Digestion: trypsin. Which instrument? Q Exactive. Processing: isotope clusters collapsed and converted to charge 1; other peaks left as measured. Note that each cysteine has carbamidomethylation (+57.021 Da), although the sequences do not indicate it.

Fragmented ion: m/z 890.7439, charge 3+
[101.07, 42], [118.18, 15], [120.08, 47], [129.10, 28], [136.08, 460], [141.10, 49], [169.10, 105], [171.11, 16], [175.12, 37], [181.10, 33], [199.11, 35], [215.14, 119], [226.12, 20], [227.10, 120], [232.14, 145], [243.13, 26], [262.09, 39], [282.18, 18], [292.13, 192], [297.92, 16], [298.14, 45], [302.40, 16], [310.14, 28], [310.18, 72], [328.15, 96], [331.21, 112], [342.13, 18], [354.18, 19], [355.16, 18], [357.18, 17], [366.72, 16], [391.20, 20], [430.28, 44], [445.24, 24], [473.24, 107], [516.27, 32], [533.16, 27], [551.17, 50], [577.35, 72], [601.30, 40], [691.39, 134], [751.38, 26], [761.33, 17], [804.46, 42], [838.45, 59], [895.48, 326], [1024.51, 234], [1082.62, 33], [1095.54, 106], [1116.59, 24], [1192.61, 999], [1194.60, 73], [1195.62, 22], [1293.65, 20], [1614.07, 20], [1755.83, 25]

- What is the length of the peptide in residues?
  24 amino acid residues.

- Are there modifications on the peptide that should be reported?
  Yes; cyclisation to pyroglutamate on the N-terminus.

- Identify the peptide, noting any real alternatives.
  (pyro)-QVVYQCTSSDPETPAEGFNFVVGR
Est. probability: 99%

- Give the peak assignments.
  101.07 Q immonium
120.08 F immonium
136.08 Y immonium
141.10 PA-CO internal
169.10 PA internal
171.11 TP-CO internal
175.12 y1
181.10 TP-H2O internal
199.11 TP internal
227.10 PE internal
232.14 y2
282.18 a3
292.13 YQ internal
298.14 PAE internal
310.14 PET-H2O internal
310.18 b3
328.15 PET internal
331.21 y3
342.13 DPE internal
355.16 PAEG internal
391.20 VYQ internal
430.28 y4
445.24 a4
473.24 b4
577.35 y5
601.30 b5
691.39 y6
751.38 y14-H2O 2+
761.33 b6
838.45 y7
895.48 y8
1024.51 y9
1095.54 y10
1192.61 y11
1293.65 y12